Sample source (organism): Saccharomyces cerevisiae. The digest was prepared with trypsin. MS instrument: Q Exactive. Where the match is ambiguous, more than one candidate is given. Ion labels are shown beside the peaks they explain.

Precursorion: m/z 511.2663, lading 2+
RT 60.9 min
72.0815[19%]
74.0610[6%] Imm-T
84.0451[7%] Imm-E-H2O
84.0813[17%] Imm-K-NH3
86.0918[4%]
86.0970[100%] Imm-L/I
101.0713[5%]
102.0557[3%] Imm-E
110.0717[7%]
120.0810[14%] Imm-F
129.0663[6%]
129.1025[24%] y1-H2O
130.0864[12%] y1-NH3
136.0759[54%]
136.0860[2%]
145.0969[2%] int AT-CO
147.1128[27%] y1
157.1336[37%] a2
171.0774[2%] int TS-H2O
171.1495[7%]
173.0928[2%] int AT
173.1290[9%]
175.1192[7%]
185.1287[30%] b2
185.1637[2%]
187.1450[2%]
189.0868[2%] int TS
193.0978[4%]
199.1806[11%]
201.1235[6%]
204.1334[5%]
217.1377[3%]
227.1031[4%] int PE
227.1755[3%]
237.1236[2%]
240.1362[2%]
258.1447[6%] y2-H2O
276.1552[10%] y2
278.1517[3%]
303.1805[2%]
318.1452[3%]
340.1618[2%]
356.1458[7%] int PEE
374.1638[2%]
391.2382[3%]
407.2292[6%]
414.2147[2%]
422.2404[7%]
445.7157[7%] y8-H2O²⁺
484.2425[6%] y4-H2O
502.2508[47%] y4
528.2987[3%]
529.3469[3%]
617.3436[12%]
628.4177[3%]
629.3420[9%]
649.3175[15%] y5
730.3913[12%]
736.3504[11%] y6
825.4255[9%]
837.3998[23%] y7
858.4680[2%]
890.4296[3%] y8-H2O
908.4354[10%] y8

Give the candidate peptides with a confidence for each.
LATSFPEEK (90%)

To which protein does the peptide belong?
ERAD-associated E3 ubiquitin-protein ligase component HRD3 (HRD3, Q05787), residues 457 to 465.

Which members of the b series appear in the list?
b2.

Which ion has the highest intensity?
m/z 86.0970 is due to Imm-L/I, that is, the immonium ion of leucine or isoleucine.

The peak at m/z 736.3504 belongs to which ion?
That peak, m/z 736.3504, is y6: the last 6 residues (SFPEEK), charge 1+.